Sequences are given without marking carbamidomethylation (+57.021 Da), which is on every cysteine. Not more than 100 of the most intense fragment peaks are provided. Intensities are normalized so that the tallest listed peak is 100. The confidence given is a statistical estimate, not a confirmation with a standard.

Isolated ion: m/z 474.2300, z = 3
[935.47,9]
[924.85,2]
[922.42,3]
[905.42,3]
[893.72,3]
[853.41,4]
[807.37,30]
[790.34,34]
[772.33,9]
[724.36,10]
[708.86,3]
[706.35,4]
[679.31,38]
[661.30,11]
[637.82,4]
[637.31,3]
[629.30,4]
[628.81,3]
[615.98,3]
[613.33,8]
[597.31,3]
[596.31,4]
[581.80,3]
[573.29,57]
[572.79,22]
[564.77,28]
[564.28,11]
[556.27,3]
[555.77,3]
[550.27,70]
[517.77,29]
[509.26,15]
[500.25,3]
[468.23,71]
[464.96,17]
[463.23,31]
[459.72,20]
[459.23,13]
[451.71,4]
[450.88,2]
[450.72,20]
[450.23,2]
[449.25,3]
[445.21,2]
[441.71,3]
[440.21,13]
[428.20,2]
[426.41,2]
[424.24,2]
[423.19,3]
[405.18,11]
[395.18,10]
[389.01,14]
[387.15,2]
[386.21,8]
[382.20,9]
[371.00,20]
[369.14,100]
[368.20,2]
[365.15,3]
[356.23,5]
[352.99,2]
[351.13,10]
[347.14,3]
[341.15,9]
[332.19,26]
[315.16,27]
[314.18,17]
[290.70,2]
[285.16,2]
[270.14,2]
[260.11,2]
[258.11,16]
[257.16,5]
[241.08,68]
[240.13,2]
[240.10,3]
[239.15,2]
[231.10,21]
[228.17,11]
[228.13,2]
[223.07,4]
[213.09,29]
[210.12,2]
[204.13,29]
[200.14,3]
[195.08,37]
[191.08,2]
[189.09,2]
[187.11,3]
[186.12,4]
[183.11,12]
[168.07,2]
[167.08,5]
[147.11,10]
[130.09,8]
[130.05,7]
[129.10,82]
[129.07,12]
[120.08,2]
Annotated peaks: y(1) +K = 147.11; y(2) +G = 204.13; y(3) +Q = 332.19; y(4) +M = 463.23; y(5) +S = 550.27; y(6) +E = 679.31; y(7) +Q = 807.37; y(8) +K = 935.47; y(8)++ = 468.23; y(9)++ +V = 517.77; y(10)++ +Q = 581.80; b(3) +EEQ = 387.15; y(1)-H2O = 129.10; y(1)-NH3 = 130.09; y(2)-H2O = 186.12; y(2)-NH3 = 187.11; y(3)-H2O = 314.18; y(3)-NH3 = 315.16; y(6)-H2O = 661.30; y(7)-NH3 = 790.34; y(7)-H2O++ = 395.18; y(8)-H2O++ = 459.23; y(8)-NH3++ = 459.72; y(9)-NH3++ = 509.26; y(10)-H2O++ = 572.79; y(10)-NH3++ = 573.29; y(11)-H2O++ = 637.31; b(2)-H2O = 241.08; b(3)-H2O = 369.14; b(6)-H2O = 724.36; b(7)-H2O = 853.41; a(2) = 231.10; int QV-CO = 200.14; int QV = 228.13; int VK = 228.17; int EQ-H2O = 240.10; int KQ = 257.16; int EQ = 258.11; int MQ = 260.11; int SMQ = 347.14; int QVK = 356.23; int KQE-H2O = 368.20; int KQE = 386.21
Sequence: EEQVKQESMQGK
Assignment confidence: high, 99%
Modifications: none
Chemical formula: C57H97N17O23S
Monoisotopic mass: 1419.6664 Da
Bond coverage: 10 of 11
From protein: Alsin (ALS2, Q96Q42)
Neutral mass: 1419.668 Da
Order taken from the database: none

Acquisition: The sample originates from Homo sapiens. The proteins underwent trypsin digestion. Fragmented using HCD.